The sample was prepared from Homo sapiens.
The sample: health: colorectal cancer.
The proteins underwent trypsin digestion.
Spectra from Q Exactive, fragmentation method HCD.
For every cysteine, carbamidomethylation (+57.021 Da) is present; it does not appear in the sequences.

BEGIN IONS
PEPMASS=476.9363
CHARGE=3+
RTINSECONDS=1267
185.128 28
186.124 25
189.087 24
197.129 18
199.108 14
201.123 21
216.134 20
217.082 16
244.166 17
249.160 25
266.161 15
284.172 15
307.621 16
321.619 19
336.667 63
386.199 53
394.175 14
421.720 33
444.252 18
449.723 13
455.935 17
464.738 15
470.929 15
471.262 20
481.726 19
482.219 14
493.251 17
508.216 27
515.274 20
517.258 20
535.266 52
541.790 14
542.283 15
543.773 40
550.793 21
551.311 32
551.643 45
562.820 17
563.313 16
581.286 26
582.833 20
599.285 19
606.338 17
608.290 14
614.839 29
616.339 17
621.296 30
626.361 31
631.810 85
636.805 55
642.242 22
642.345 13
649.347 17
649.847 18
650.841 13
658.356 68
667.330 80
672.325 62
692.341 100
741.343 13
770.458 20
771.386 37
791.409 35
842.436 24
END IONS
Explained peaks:
284.17	y2
550.79	y9++
614.84	y10++
658.36	y11++
201.12	b2
266.16	y2-H2O
541.79	y9-H2O++
542.28	y9-NH3++
626.36	y11-CH4SO++
649.35	y11-H2O++
649.85	y11-NH3++
470.93	precursor-H2O+++
471.26	precursor-NH3+++
Rank 1: LSKGEM[Oxidation]KELLHK
Confidence: 0.90
Calculated monoisotopic mass: 1427.7806 Da | Cleavages seen: 4 of 11 | Species: Homo sapiens